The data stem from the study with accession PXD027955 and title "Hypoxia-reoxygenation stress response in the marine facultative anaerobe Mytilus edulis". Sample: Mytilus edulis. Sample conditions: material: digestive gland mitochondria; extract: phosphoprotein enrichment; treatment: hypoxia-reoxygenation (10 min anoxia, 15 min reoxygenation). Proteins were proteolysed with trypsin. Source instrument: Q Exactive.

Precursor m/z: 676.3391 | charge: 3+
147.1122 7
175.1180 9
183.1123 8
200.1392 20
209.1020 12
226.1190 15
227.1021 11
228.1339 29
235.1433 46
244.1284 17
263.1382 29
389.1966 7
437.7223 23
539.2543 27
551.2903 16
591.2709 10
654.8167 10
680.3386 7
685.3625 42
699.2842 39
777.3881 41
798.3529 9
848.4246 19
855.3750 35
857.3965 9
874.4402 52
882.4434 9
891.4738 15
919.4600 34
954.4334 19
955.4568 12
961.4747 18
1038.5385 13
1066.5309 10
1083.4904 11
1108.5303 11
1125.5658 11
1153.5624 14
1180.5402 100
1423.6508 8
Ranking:
1. RQATVEYAFSPPESFAAR | firm
Mass error: +2.3 ppm; Protein match: Translocon-associated protein subunit alpha (MEDL_60177, A0A8S3V1R7); Precursor neutral mass: 2025.995 Da
Marked peaks: 175.12 [y1], 551.29 [y5], 680.34 [y6], 777.39 [y7], 389.20 [y7++], 874.44 [y8], 437.72 [y8++], 961.47 [y9], 1108.53 [y10], 685.36 [b6], 848.42 [b7], 919.46 [b8], 1066.53 [b9], 1153.56 [b10], 1038.54 [a9], 1125.57 [a10]